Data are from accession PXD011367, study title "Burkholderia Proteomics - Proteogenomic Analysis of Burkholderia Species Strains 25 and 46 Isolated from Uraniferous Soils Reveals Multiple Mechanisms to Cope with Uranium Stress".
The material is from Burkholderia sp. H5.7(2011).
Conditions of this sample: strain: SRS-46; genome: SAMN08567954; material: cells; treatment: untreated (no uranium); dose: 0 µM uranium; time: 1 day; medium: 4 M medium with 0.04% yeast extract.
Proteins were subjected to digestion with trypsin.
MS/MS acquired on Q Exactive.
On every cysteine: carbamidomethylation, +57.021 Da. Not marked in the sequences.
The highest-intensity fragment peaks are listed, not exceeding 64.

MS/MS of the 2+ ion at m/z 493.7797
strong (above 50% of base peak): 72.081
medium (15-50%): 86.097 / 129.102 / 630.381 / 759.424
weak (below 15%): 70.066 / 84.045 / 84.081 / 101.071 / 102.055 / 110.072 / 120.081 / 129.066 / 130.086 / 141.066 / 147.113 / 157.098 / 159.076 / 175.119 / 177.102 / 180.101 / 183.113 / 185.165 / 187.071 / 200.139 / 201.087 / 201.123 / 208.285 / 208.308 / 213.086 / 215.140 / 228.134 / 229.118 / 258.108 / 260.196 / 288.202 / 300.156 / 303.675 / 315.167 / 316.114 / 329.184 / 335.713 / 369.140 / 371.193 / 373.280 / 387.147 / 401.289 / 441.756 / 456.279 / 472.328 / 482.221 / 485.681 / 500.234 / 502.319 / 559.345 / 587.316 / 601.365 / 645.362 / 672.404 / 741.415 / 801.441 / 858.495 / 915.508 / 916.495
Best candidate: AGVEAGEILK (confidence 0.99)
Mods: none
Molecular formula: C43H75N11O15
Mass error: +0.4 ppm
Share of listed intensity explained: 71%
Precursor neutral mass: 985.545 Da
Annotation: immonium V 72.081 | immonium L/I 86.097 | y7+ 759.424 | y6+ 630.381 | y1-H2O+ 129.102 | y5+ 559.345 | b3+ 228.134 | y1+ 147.113 | y2+ 260.196 | VE-CO internal 201.123 | immonium E 102.055 | immonium K-NH3 84.081 | VE internal 229.118 | y7-H2O+ 741.415 | VEA internal 300.156 | EAG internal 258.108 | b2+ 129.066 | a2+ 101.071 | GV internal 157.098 | y1-NH3+ 130.086 | y9+ 915.508 | y3+ 373.280 | immonium E-H2O 84.045 | EA internal 201.087 | a3+ 200.139 | AGEI internal 371.193 | y8+ 858.495 | y4+ 502.319
Likely also present: ADEAEAILR/2 at m/z 494.26, with y1+ 175.119 | b2+ 187.071 | y2+ 288.202 | b3+ 316.114 | y3+ 401.289 | y5+ 601.365 | y6+ 672.404 | y7+ 801.441